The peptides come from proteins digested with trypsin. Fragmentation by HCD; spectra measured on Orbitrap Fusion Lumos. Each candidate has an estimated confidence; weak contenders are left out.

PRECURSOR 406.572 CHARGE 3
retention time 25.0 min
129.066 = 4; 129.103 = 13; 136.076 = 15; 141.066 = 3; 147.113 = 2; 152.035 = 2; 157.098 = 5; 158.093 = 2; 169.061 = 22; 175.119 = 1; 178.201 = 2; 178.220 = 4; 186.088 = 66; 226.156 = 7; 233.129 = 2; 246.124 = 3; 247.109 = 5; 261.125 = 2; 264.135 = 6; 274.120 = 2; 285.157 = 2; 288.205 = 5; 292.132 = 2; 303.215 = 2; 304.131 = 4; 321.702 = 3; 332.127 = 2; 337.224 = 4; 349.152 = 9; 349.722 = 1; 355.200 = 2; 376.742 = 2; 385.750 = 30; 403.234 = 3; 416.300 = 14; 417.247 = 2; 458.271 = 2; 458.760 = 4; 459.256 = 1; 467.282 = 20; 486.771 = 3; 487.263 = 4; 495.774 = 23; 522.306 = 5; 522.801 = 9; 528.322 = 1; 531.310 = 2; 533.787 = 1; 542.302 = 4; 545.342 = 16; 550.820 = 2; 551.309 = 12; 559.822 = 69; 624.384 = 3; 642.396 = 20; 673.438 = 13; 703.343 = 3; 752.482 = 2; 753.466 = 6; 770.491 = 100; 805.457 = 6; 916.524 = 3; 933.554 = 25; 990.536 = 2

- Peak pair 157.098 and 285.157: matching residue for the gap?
  Between the peaks lies a gap of 128.059, matching glutamine (Q), for which the residue mass is 128.059.

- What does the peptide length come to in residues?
  10 residues in total.

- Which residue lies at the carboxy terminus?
  K, lysine.

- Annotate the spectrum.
  129.103 [a2] | 136.076 [imm. Y] | 147.113 [y1] | 157.098 [b2] | 158.093 [internal-GQ-CO] | 186.088 [internal-GQ] | 226.156 [internal-PK] | 233.129 [internal-YP-CO] | 261.125 [internal-YP] | 264.135 [internal-QY-CO] | 285.157 [b3] | 292.132 [internal-QY] | 303.215 [y2] | 337.224 [y5 2+] | 349.152 [internal-GQY] | 355.200 [internal-PKE] | 376.742 [y6-H2O 2+] | 385.750 [y6 2+] | 416.300 [y3] | 467.282 [y7 2+] | 522.306 [y8-H2O 2+] | 522.801 [y8-NH3 2+] | 531.310 [y8 2+] | 545.342 [y4] | 550.820 [y9-H2O 2+] | 551.309 [y9-NH3 2+] | 559.822 [y9 2+] | 624.384 [internal-PKELR] | 673.438 [y5] | 752.482 [y6-H2O] | 753.466 [y6-NH3] | 770.491 [y6] | 916.524 [y7-NH3] | 933.554 [y7]

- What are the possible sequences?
  VGQYPKELRK
Chance of being right: 99%

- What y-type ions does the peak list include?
  y1, y2, y3, y4, y5, y6, y7, y8 and y9.

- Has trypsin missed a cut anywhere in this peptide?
  2 skipped, after K6 and R9.

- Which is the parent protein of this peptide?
  Complement C3 (C3, H9EXI6), residues 683 to 692; the same sequence is also encoded elsewhere (other genes: 1).